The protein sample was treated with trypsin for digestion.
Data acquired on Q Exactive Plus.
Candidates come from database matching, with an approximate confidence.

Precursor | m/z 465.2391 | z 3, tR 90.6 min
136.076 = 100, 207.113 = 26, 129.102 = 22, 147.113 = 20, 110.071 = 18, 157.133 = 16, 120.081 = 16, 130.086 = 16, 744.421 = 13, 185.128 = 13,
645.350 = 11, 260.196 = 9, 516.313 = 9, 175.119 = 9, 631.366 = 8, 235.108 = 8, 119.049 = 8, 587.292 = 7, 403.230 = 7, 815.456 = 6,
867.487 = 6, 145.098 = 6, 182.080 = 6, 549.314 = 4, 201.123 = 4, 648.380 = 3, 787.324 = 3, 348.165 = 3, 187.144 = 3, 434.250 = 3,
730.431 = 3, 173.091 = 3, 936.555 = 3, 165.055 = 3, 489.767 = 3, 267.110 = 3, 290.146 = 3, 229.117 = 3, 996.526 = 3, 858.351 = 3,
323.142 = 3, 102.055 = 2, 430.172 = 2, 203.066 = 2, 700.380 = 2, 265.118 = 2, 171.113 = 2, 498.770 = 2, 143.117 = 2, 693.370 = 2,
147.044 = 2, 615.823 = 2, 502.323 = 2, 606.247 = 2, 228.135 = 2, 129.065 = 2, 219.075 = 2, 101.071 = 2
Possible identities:
1. YAYEHVEEILK (very strong, 99%)
Modifications: none
Molecular formula: C65H96N14O20
Mass error: +2.1 ppm
Share of listed intensity explained: 60%
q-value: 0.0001
Organism: Plasmodium berghei
Annotated peaks: 102.06 is imm(E); 110.07 is imm(H); 129.10 is y1-H2O; 130.09 is y1-NH3; 136.08 is imm(Y); 147.11 is y1; 187.14 is y3++; 201.12 is internal VE-CO; 207.11 is a2; 229.12 is internal VE; 235.11 is b2; 260.20 is y2; 267.11 is internal EH; 430.17 is internal YEH; 434.25 is y7++; 489.77 is y8-H2O++; 498.77 is y8++; 502.32 is y4; 615.82 is y10++; 631.37 is y5; 730.43 is y6; 867.49 is y7; 996.53 is y8